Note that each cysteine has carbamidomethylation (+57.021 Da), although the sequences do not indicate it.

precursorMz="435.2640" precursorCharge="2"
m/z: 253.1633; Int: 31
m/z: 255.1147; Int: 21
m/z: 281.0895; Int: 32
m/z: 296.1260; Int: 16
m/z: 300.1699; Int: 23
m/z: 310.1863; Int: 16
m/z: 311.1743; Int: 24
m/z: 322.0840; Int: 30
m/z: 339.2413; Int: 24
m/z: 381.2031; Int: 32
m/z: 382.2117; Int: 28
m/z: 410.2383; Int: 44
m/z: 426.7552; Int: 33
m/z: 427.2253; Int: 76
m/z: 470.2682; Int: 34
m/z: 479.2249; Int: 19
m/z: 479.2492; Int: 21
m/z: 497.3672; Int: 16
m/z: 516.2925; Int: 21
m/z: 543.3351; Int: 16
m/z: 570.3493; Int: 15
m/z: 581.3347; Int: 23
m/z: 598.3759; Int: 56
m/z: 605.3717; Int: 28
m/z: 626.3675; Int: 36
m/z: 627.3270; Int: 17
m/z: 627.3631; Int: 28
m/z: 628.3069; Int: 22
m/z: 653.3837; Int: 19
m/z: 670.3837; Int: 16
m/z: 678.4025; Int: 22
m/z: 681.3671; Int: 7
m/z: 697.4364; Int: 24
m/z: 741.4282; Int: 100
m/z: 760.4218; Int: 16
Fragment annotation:
mz,ion
670.3837,y6
741.4282,y7
626.3675,b6
339.2413,y3-H2O
310.1863,b3-H2O
311.1743,b3-NH3
382.2117,b4-NH3
426.7552,p-NH3++
Top hit: KAQANIPK, probable, 90%
Modifications: none
Theoretical neutral mass: 868.5131 Da
Precursor mass error: +0.5 ppm
Share of listed intensity explained: 28%
Cleavages seen: 3 of 7

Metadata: The sample was taken from Flavobacterium johnsoniae. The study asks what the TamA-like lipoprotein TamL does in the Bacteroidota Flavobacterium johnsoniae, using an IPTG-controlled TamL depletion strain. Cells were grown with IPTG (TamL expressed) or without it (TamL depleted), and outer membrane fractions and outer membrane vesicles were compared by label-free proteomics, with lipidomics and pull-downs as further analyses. Conditions of this sample: medium: CYE medium. Enzyme: trypsin. Mass spectrometer used: timsTOF Pro.